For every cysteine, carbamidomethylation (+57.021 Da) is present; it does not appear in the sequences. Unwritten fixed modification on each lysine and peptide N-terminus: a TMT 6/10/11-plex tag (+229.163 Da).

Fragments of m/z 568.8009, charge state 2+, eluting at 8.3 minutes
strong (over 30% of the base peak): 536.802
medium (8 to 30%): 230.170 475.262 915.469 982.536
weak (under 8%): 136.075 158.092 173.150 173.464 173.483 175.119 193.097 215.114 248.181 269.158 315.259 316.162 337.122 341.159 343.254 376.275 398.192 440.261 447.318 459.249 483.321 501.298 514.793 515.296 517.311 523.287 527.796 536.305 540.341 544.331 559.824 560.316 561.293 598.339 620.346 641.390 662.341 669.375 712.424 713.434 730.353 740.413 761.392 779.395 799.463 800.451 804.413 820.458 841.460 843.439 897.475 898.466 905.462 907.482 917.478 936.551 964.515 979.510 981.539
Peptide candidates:
#1 IGM[Oxidation]DAATGR (prob. 0.90)
Mods: oxidation on M3; Molecular formula: C43[13C]4H82N13[15N]O16S; Mass error: +1.2 ppm; Bonds covered: 5 of 8; Observed mass: 1135.587 Da
Peaks accounted for:
- 158.09: y(1)-NH3
- 175.12: y(1)
- 215.11: y(2)-NH3
- 230.17: whole tag
- 315.26: a(1)
- 316.16: y(3)-NH3
- 343.25: b(1)
- 475.26: y(5)
- 536.80: p-CH4SO²⁺
- 598.34: b(4)-CH4SO
- 662.34: b(4)
- 669.38: b(5)-CH4SO
- 730.35: y(8)-CH4SO
- 740.41: b(6)-CH4SO
- 804.41: b(6)
- 841.46: b(7)-CH4SO
- 905.46: b(7)

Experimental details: Taxonomy: Chlamydomonas reinhardtii. Experimental condition: material: extracellular vesicles from culture medium. Peptides were generated by digestion with trypsin. MS2 spectra: HCD, acquired on Orbitrap Fusion.